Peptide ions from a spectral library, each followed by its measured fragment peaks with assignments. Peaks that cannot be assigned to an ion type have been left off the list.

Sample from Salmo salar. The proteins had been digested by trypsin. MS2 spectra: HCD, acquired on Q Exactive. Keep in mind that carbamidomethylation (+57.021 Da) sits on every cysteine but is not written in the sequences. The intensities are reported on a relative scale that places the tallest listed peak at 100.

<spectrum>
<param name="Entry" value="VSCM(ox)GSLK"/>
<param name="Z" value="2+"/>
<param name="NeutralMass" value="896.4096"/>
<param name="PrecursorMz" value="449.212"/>
<x>129.1023 130.0864 133.0432 147.1127 159.1129 187.1075 248.0705 260.1981 324.1624 347.2286 356.1623 399.6801 404.2496 452.1285 487.2883 551.2869 647.3180 711.3199 734.3504 780.3344 798.3488</x>
<int>39 27 15 34 78 35 12 13 5 6 20 18 32 5 18 30 44 38 89 9 100</int>
<label>"y1-H2O" "y1-NH3" "imm. C(cam)" "y1" "a2" "b2" "int(SC)" "y2" "y6-CH4SO++" "y3" "y6++" "y7++" "y4" "int(SCM(ox)G)" "y5-CH4SO" "y5" "y6-CH4SO" "y6" "y7-CH4SO" "y7-H2O" "y7"</label>
</spectrum>
Est. probability: 0.99